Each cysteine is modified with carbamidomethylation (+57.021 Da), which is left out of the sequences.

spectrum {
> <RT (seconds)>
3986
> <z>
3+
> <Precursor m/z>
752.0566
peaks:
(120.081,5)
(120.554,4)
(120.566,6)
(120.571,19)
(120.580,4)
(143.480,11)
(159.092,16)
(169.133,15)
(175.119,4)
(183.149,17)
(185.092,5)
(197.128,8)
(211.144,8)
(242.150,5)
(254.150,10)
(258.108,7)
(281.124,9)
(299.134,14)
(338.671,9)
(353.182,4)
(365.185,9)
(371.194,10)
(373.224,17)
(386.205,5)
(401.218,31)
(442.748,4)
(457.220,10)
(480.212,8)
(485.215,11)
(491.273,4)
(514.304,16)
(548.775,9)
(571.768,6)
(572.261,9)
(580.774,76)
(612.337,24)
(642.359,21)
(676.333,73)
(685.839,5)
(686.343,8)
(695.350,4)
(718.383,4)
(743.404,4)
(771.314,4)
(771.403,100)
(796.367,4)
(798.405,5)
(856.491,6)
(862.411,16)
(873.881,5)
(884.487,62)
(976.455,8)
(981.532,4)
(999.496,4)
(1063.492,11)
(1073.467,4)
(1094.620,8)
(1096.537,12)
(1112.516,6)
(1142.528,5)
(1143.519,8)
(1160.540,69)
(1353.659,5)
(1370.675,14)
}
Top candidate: (+26.02)-GLGFLQEIPIPSNWPVDAM(+15.99)K [85%]
PTMs: an acetaldehyde adduct on the N-terminus and oxidation on M19; Calculated monoisotopic mass: 2253.1504 Da; Intensity explained: 89%; Cleavages seen: 15 of 19; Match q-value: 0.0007; Stretches of unproven order: G1-L2, P15-V16, A18-K20
Fragment assignments: 120.081 immonium F | 159.092 immonium W | 169.133 a2+ | 183.149 internal IP-CO | 185.092 internal PS | 197.128 b2+ | 211.144 internal IP | 242.150 internal LQ | 254.150 b3+ | 258.108 internal QE | 281.124 internal PSN-H2O | 299.134 internal PSN | 338.671 y6++ | 353.182 internal LQE-H2O | 365.185 y3+ | 371.194 internal LQE | 373.224 a4+ | 401.218 b4+ | 480.212 y4+ | 485.215 internal PSNW | 514.304 b5+ | 548.775 y10-CH4SO++ | 571.768 y10-H2O++ | 572.261 y10-NH3++ | 580.774 y10++ | 612.337 y6-CH4SO+ | 642.359 b6+ | 676.333 y6+ | 685.839 y12++ | 686.343 y12++ isotope | 695.350 internal PIPSNW | 743.404 a7+ | 771.403 b7+ | 856.491 a8+ | 862.411 y7+ | 884.487 b8+ | 976.455 y8+ | 981.532 b9+ | 999.496 y9-CH4SO+ | 1063.492 y9+ | 1094.620 b10+ | 1096.537 y10-CH4SO+ | 1142.528 y10-H2O+ | 1143.519 y10-NH3+ | 1160.540 y10+ | 1353.659 y12-NH3+ | 1370.675 y12+

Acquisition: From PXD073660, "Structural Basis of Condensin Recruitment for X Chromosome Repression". Source species: Caenorhabditis elegans. Sample details: treatment: BS3 cross-linking; dose: 0.5 mM BS3; extract: in-gel trypsin digest of cross-linked bands. Protein digestion was performed with trypsin. These spectra were measured on Orbitrap Ascend.